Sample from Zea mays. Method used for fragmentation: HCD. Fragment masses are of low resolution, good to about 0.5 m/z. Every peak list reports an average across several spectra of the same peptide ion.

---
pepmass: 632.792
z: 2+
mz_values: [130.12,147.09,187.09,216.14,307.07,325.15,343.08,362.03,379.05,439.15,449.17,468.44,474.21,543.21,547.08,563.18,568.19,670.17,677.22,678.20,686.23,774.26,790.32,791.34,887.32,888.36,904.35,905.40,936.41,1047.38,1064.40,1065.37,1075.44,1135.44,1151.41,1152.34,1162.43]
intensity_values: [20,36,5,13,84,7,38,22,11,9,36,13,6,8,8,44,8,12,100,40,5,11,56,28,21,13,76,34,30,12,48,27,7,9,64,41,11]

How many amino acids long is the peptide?
Its length is 11 residues.

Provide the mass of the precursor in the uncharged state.
1263.569 Da, from (m/z − 1.00728) × 2.

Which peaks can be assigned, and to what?
677.22 → y6
307.07 → y2
904.35 → y8
1151.41 → y10
790.32 → y7
1064.40 → y9
563.18 → y5
1152.34 → y10 isotope
678.20 → y6 isotope
343.08 → b3-H2O
147.09 → y1
449.17 → y4
905.40 → y8 isotope
791.34 → y7 isotope
1065.37 → y9 isotope
887.32 → b8
130.12 → y1-NH3
888.36 → b8 isotope
1047.38 → y9-NH3

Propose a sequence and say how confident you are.
#1 ISC(cam)NLNNAAC(cam)K (0.99)

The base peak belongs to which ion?
The signal at m/z 677.22 corresponds to y6, namely the last 6 residues (NNAACK), charge 1+.

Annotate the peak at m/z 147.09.
m/z 147.09 is due to y1, that is, the last residue (K), charge 1+.